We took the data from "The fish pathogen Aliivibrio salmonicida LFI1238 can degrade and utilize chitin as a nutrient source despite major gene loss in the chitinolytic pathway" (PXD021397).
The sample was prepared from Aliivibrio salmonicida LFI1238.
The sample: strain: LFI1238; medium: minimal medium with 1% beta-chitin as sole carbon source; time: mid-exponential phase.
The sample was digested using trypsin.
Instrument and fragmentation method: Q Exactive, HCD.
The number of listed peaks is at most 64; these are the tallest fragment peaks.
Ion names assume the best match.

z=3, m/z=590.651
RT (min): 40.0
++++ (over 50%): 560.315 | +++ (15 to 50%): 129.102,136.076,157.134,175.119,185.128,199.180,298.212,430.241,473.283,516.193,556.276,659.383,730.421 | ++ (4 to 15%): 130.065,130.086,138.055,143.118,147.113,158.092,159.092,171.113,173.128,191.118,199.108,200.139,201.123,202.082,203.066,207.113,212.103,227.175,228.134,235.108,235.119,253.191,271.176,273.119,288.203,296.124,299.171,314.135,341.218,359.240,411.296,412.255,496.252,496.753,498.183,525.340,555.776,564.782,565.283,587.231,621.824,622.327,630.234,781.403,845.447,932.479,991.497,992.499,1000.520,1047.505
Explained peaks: y1 +R (175.12) | y2 +I (288.20) | y3 +A (359.24) | y4 +N (473.28) | y5 +S (560.32) | y6 +V (659.38) | y7 +A (730.42) | y8 +D (845.45) | y9 +S (932.48) | y10 +D (1047.51) | b2 +AI (185.13) | b3 +L (298.21) | b4 +I (411.30) | b5 +N (525.34) | y1-NH3 (158.09) | y2-NH3 (271.18) | a2 (157.13) | AV-CO internal (143.12) | AV internal (171.11) | PT internal (199.11) | IL-CO internal (199.18) | IN-CO internal (200.14) | SN internal (202.08) | DS internal (203.07) | NP internal (212.10) | IL internal (227.18) | IN internal (228.13) | SNA internal (273.12) | PTD-H2O internal (296.12) | NAI internal (299.17) | PTD internal (314.14) | LIN internal (341.22) | PTDSD internal (516.19) | PTDSDA internal (587.23)
Peptide: AILINPTDSDAVSNAIR
Match confidence: confident
Molecular formula: C75H128N22O27 | Explained intensity: 67% | Bond coverage: 14 of 16 | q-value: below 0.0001 | Source protein: Autoinducer 2-binding periplasmic protein LuxP (rbsB, B6EKG9) | Species: Aliivibrio salmonicida | Observed mass: 1768.931 Da | Residues whose order the peaks leave open: A1-I2, P6-T7